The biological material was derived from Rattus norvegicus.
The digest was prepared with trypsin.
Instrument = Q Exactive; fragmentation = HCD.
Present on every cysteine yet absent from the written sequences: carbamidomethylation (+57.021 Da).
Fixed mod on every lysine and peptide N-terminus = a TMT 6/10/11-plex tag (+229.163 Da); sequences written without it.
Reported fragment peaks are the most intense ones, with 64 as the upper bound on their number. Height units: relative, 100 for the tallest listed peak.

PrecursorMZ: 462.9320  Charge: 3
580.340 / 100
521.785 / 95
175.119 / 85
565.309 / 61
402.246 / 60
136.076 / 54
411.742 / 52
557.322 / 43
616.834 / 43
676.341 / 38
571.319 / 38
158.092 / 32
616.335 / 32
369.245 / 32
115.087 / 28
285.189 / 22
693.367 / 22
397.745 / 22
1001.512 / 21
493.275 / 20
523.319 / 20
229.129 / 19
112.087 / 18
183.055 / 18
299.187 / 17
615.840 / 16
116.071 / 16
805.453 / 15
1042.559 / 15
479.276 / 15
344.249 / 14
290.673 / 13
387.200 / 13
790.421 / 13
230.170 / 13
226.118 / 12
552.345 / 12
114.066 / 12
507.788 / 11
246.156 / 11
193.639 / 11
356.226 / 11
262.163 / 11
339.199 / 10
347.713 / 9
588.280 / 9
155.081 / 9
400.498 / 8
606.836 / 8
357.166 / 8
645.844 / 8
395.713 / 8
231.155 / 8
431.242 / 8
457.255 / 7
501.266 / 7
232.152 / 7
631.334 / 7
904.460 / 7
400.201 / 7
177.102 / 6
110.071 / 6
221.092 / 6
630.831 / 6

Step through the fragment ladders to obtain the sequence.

Charge 3+ and m/z 462.9320 put the neutral mass of the precursor at 1385.774 Da.

y ions read from the C-terminal end; the starting point is water plus a proton (19.018):
y1 175.119: +156.101 = R
y2 246.156: +71.037 = A
y ion 402.246: +156.090 = possibly R, or G + V (order not shown)
y ion 565.309: +163.063 = Y
y ion 693.367: +128.058 = Q
y ion 790.421: +97.054 = P
y ion 904.460: +114.039 = tentatively N, or G + G
y ion 1001.512: +97.052 = P
MH+ - last y ion: 385.27 = R with the terminal +229.16

Putting the steps together: RP[114.039]PQY[156.090]AR. This is not a full sequence.

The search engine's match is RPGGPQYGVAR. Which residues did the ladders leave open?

The gap of 114.039 is GG, calculated 114.043.
The gap of 156.090 is GV, calculated 156.090.
Total: 1385.773 Da calculated, 1385.774 Da from the precursor.

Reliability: 99%
Peak annotations:
112.087 Imm-R-NH3
136.076 Imm-Y
155.081 int. PG
158.092 y1-NH3
175.119 y1
193.639 b1++
221.092 int. YG
226.118 int. PQ
229.129 y2-NH3
230.170 intact tag
246.156 y2
262.163 b3-NH3++
290.673 b4-NH3++
299.187 b4++
339.199 b5-NH3++
347.713 b5++
387.200 y7-NH3++
395.713 y7++
402.246 y4
411.742 b6++
457.255 p-NH3+++
493.275 b7++
501.266 y10++
521.785 b8++
523.319 b3-NH3
565.309 y5
571.319 b9++
580.340 b4-NH3
606.836 b10++
676.341 y6-NH3
693.367 y6
790.421 y7
805.453 b6-NH3
904.460 y9
1001.512 y10
1042.559 b8